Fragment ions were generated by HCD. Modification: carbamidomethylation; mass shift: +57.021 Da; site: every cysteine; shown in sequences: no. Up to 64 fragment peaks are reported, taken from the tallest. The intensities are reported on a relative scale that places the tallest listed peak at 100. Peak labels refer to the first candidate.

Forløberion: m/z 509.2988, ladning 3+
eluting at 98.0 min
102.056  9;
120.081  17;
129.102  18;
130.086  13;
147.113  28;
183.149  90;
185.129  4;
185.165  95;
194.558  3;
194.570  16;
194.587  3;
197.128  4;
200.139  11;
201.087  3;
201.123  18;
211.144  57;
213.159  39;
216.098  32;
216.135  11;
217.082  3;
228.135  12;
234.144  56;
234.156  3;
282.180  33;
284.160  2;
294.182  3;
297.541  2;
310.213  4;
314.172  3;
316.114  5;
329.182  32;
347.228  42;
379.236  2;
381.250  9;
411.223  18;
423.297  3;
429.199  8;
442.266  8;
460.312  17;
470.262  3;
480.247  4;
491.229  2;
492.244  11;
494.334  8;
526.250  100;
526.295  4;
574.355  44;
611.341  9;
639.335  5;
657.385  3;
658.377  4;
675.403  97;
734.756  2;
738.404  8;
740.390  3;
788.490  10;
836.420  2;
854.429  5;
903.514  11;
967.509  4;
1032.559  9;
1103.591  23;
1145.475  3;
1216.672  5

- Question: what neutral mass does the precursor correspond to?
  The m/z less the proton mass (1.00728), all multiplied by 3, is 1524.875 Da.

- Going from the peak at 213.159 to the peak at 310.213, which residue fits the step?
  Taking the difference yields 97.054, in agreement with proline (P), residue mass 97.053.

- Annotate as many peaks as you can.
  y1 147.113, y2 234.144, y3 347.228, y4 460.312, y5 574.355, y6 675.403, y7 788.490, y8 903.514, y9 1032.559, y10 1103.591, y11 1216.672, b2 213.159, b3 310.213, b4 423.297, b5 494.334, b7 738.404, y1-H2O 129.102, y1-NH3 130.086, y2-H2O 216.135, y6-H2O 657.385, y6-NH3 658.377, a2 185.165, internal LP-CO 183.149, internal LA 185.129, internal NI-CO 200.139, internal AE 201.087, internal LS 201.123, internal LP 211.144, internal TN 216.098, internal NI 228.135, internal PLA 282.180, internal LAE 314.172, internal AED 316.114, internal ITN 329.182, internal PLAE 411.223, internal LAED 429.199, internal ITNI 442.266, internal PLAED 526.250, internal PLAEDI 639.335, E immonium 102.056

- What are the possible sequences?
  1. VLPLAEDITNILSK | 0.99

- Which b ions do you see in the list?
  b2, b3, b4, b5 and b7.